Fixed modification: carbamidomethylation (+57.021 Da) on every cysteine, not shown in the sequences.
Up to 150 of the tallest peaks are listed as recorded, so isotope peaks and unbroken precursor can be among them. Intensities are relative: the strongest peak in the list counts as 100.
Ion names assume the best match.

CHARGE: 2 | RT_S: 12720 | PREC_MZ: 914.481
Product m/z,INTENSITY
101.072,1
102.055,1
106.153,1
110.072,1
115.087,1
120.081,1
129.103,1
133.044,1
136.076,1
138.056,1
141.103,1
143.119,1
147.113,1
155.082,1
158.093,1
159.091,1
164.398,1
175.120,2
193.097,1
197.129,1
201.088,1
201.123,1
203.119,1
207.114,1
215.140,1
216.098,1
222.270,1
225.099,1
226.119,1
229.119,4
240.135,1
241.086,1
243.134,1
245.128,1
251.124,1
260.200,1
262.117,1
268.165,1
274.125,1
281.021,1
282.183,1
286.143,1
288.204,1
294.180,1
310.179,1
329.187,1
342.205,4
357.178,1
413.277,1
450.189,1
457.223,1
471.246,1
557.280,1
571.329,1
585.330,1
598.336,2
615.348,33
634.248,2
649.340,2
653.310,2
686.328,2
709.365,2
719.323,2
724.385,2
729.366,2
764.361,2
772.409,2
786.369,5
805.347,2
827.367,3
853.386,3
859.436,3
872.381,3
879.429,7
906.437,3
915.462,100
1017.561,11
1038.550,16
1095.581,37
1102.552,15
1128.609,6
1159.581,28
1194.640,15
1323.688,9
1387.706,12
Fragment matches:
175.120,y_1 +R
649.340,y_5
764.361,y_6 +D
1102.552,y_9 +PQI
1159.581,y_10 +G
1387.706,y_12 +EV
229.119,b_2 +VE
342.205,b_3 +L
158.093,y_1-NH3
859.436,y_7-H2O
1095.581,y_10-CH4SO
1323.688,y_12-CH4SO
201.123,a_2
286.143,int EVG
357.178,int QID
471.246,int ELVE
101.072,Q immonium
102.055,E immonium
Best candidate: VELVEVGPQIDM[Oxidation]VLDR
Conf.: 99%
Also possible: n/a
Molecular formula: C79H134N20O27S
Calculated monoisotopic mass: 1826.9448 Da
Matched intensity: 33%
Backbone bonds with an ion: 8 of 15
Taxon: Toxoplasma gondii
Neutral mass: 1826.947 Da

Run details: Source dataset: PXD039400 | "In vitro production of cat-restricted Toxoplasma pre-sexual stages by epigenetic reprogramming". Species in the dataset: Homo sapiens and Toxoplasma gondii RH. Cleavage enzyme: trypsin. Instrument of acquisition: Q Exactive HF.